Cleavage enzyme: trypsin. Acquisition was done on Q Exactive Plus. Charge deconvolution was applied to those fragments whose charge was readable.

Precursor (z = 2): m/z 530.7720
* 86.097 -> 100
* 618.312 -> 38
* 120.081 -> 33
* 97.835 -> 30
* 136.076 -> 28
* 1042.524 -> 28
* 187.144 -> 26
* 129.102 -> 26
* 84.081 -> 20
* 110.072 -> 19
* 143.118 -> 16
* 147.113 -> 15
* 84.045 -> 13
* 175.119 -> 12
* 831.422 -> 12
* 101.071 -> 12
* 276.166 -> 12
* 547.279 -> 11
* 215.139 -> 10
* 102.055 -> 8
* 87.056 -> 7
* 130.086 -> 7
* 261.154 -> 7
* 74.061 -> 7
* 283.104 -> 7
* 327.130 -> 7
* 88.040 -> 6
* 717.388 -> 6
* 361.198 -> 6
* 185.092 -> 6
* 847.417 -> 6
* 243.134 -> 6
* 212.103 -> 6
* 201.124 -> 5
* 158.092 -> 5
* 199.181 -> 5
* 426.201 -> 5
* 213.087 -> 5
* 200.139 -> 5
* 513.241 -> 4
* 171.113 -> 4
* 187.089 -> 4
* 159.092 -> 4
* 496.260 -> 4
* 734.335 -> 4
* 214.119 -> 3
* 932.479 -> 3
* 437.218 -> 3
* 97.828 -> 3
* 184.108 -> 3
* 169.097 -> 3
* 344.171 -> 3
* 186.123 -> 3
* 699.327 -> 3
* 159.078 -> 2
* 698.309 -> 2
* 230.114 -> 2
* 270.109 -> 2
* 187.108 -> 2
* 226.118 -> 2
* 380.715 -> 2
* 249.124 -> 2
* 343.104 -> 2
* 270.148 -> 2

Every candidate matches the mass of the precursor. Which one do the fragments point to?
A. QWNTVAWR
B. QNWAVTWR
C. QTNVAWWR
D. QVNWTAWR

(C)
Matched b and y ion counts: 3 for A, 3 for B, 8 for C and 3 for D.

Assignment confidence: 0.99
Explained peaks: 74.061 immonium T | 84.045 immonium Q-NH3 | 87.056 immonium N | 101.071 a1 | 158.092 y1-NH3 | 159.092 immonium W | 175.119 y1 | 212.103 b2-H2O | 213.087 b2-NH3 | 230.114 b2 | 327.130 b3-NH3 | 344.171 y2-NH3 | 361.198 y2 | 426.201 b4-NH3 | 496.260 b5-H2O | 547.279 y3 | 618.312 y4 | 717.388 y5 | 831.422 y6 | 932.479 y7